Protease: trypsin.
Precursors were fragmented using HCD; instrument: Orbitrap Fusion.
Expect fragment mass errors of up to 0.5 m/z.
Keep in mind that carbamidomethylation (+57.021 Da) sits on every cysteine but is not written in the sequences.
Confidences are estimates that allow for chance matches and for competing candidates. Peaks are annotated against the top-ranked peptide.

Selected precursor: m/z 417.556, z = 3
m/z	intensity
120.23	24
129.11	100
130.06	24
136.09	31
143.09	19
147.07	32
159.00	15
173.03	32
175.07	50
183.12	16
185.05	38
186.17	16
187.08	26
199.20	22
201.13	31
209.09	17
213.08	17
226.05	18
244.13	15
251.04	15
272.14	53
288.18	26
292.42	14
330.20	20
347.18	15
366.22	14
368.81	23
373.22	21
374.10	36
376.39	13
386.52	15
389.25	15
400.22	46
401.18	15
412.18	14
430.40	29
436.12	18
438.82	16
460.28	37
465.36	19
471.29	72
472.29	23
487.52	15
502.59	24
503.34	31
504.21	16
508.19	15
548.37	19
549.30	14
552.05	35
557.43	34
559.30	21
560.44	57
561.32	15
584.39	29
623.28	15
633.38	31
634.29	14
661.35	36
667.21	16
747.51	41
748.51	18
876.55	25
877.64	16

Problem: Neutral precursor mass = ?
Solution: 1249.646 Da, where the mass equals 3 times (m/z − 1.00728).

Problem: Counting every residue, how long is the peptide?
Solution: 10 residues in total.

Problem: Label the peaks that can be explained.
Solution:
* 175.07 = y1
* 272.14 = y2
* 400.22 = y3
* 471.29 = y4
* 584.39 = y5
* 747.51 = y6
* 876.55 = y7
* 438.82 = y7^2+
* 560.44 = y9^2+
* 667.21 = b5
* 347.18 = a3
* 374.10 = y6^2+ or y9^3+
* 136.09 = Y immonium
* 401.18 = y3 isotope
* 472.29 = y4 isotope
* 748.51 = y6 isotope
* 877.64 = y7 isotope

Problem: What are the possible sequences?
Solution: MDKEYLAKPR (confidence 0.99)

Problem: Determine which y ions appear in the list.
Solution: y1, y2, y3, y4, y5, y6, y7 and y9.

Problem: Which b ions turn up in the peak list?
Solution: b5.

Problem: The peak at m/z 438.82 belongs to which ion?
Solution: m/z 438.82 is assigned as y7^2+, that is, the last 7 residues (EYLAKPR), charge 2+.

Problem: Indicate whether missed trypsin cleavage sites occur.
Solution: After K3; 1 in total.